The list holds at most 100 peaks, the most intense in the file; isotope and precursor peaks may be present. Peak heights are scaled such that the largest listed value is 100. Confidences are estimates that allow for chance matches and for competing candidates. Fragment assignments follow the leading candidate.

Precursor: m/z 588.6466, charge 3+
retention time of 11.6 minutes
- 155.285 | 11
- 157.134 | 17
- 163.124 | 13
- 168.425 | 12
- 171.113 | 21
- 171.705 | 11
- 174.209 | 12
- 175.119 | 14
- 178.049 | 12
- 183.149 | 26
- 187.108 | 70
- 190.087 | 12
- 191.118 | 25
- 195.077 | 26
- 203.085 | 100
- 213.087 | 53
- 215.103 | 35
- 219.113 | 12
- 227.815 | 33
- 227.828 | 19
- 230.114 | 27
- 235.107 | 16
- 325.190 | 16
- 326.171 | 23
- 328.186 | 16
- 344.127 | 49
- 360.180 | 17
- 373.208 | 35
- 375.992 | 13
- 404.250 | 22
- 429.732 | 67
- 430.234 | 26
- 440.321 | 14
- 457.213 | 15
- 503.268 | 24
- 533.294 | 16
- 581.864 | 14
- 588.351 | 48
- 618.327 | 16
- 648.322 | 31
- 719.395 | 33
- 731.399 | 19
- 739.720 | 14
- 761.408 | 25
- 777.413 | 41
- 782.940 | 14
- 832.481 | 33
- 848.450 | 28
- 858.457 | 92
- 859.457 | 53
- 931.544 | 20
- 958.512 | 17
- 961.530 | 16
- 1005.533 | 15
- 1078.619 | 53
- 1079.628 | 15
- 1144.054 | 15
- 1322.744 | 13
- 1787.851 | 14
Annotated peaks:
404.250 y_3 +KEK
719.395 y_6 +DTV
832.481 y_7 +I
931.544 y_8 +V
1078.619 y_9 +F
1322.744 y_11 +MI
230.114 b_2 +TQ
213.087 b_2-NH3
1079.628 y_9 M+1
Sequence: TQPDMIFVIDTVKEK (prob. 99%)
Modified residues: none; Molecular formula: C79H130N18O25S; Monoisotopic mass: 1762.9175 Da; Precursor mass error: +0.3 ppm; Matched intensity: 17%; Bonds covered: 7 of 14; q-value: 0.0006; Protein match: Small ribosomal subunit protein uS2 (rpsB, Q9PNB3); Residues: 154-168; Species: Campylobacter jejuni; Precursor neutral mass: 1762.918 Da; Residues whose order the peaks leave open: T1-Q2, P3-D4, M5-I6, D10-V12, K13-K15

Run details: Digestion of the proteins employed trypsin. The instrument was Orbitrap Exploris 240.